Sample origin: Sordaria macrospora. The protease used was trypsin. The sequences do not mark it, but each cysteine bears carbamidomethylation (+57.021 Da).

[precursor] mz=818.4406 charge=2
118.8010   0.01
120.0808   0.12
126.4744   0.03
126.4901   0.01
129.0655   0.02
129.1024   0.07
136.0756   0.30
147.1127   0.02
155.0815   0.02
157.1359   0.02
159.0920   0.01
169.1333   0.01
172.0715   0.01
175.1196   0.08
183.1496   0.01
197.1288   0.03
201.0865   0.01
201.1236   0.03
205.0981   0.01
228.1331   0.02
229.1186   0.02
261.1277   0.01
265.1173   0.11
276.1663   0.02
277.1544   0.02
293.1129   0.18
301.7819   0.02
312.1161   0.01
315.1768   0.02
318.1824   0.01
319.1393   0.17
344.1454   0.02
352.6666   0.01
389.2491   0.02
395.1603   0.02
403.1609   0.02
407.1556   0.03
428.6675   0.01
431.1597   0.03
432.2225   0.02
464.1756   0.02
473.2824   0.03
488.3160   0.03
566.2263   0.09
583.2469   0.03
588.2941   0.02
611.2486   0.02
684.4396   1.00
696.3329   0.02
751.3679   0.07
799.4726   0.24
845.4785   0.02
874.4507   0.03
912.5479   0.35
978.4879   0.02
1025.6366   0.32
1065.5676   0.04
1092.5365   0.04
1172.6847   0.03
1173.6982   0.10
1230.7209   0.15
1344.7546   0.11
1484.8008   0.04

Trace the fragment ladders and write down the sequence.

With m/z 818.4406 and charge 2+, the precursor has a neutral mass of 1634.867 Da.

y ladder from the C-terminus, baseline water + proton = 19.018:
y1 175.1196: +156.1018 = R
y2 276.1663: +101.0467 = T
y3 389.2491: +113.0828 = L/I
y4 488.3160: +99.0669 = V
y6 684.4396: +196.1236 = a gap (could be P + V, in either order)
y7 799.4726: +115.0330 = D
y8 912.5479: +113.0753 = L/I
y9 1025.6366: +113.0887 = L/I
Difference between MH+ and the last y ion: 610.24 = a gap, left open

Reading the b ions from the N-terminus, with a proton (1.007) as the start:
b2 293.1129: +292.1056 = a gap (could be E + Y, in either order)
b3 407.1556: +114.0427 = N
b4 464.1756: +57.0200 = G
b5 611.2486: +147.0730 = F

What the steps support is (292.1056 Da)NGFLLD(196.1236 Da)VLTR; they leave the rest open. Any L could be I.

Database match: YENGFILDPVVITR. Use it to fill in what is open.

The gap of 292.1056 is YE, calculated 292.106.
The gap of 196.1236 is PV, calculated 196.121.
Its calculated mass is 1634.867 Da, and the precursor gives 1634.867.

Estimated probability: 99%
Fragment matches: 120.08 immonium F, 136.08 immonium Y, 169.13 internal PV-28, 172.07 internal NG, 175.12 y1, 197.13 internal PV, 201.12 internal LD-28, 205.10 internal GF, 229.12 internal LD, 265.12 a2, 276.17 y2, 293.11 b2, 318.18 internal GFI, 319.14 internal NGF, 389.25 y3, 407.16 b3, 432.22 internal NGFI, 464.18 b4, 488.32 y4, 583.25 a5, 611.25 b5, 684.44 y6, 799.47 y7, 912.55 y8, 1025.64 y9, 1172.68 y10